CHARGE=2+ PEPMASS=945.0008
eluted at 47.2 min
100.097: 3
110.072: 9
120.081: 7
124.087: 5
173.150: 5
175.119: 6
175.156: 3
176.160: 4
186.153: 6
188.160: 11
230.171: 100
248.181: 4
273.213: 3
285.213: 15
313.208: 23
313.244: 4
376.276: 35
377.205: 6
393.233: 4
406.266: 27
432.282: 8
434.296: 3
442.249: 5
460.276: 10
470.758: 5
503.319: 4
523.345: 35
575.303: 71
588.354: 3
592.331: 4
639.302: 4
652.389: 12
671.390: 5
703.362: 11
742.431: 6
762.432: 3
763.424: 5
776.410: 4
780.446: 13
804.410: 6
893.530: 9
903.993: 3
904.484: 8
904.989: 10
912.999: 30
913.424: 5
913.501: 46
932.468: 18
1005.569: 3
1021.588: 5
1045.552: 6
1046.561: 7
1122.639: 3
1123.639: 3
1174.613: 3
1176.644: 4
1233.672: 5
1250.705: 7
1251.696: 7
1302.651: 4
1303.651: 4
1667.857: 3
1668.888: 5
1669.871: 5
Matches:
#1 (tmt)-M(ox)FDQTQIQEFK(tmt): 0.99
Mods: a TMT 6/10/11-plex tag on the N-terminus, oxidation on M1 and a TMT 6/10/11-plex tag on K11 | Elemental formula: C79[13C]8H135N17[15N]2O25S | Mass error: +3.4 ppm | Explained intensity: 66% | Bonds covered: 9 of 10 | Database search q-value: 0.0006 | Measured neutral mass: 1887.987 Da
Ion assignments:
imm(F): 120.081
tag ion: 230.171
y1: 376.276
b1: 377.205
b2-64: 460.276
y2: 523.345
b3-64: 575.303
b3: 639.302
y3: 652.389
b4-64: 703.362
y4-18: 762.432
y4-17: 763.424
y4: 780.446
b5-64: 804.410
y5: 893.530
precursor-64^2+: 912.999
precursor-64^2+ M+1: 913.501
b6-64: 932.468
y6: 1021.588
b7-64: 1045.552
b7-64 M+1: 1046.561
y7: 1122.639
y7 M+1: 1123.639
y8-17: 1233.672
y8: 1250.705
b9-64: 1302.651
b9-64 M+1: 1303.651

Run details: Sample from Mus musculus. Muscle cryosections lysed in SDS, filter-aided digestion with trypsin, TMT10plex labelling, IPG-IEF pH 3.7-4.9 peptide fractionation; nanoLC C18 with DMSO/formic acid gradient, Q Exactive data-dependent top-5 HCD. The sample: strain: C57BL/6 background; material: tibialis anterior muscle; health: mixed: healthy and Duchenne muscular dystrophy models; time: 16 weeks of age; multiplexed genotypes: wild type, mdx, mdx52 (3 mice each); fraction: IEF fraction 37. enzyme=trypsin. Fragmentation was carried out by HCD, with Q Exactive as the instrument.